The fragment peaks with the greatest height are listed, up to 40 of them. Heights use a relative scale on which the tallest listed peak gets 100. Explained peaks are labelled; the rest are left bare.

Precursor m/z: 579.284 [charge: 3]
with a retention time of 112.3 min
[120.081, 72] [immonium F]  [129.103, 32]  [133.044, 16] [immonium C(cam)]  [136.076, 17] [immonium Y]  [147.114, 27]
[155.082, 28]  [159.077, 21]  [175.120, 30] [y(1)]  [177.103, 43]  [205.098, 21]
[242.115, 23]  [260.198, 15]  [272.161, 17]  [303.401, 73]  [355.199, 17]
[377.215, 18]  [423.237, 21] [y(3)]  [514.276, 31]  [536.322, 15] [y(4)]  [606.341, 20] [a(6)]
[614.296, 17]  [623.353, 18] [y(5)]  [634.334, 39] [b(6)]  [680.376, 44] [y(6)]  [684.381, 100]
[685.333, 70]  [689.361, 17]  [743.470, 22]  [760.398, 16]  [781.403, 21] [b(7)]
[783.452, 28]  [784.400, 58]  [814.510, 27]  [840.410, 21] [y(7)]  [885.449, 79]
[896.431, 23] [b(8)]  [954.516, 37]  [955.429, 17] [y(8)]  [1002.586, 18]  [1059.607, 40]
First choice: YRSGGLFDC(+57.02)GSLTFR
P(correct): 99%
Theoretical neutral mass: 1734.8148 Da
Share of listed intensity explained: 29%
Bonds covered: 8 of 14
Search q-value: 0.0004
Neutral mass: 1734.830 Da

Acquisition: Organism of origin: Drosophila melanogaster. Larvae grown on holidic food with light or isotope-labelled serine; total larval proteins reduced, alkylated, trypsin-digested, desalted on C18; LC-MS/MS on Q Exactive HF. The peptides result from digestion with trypsin. Which fragmentation method? HCD.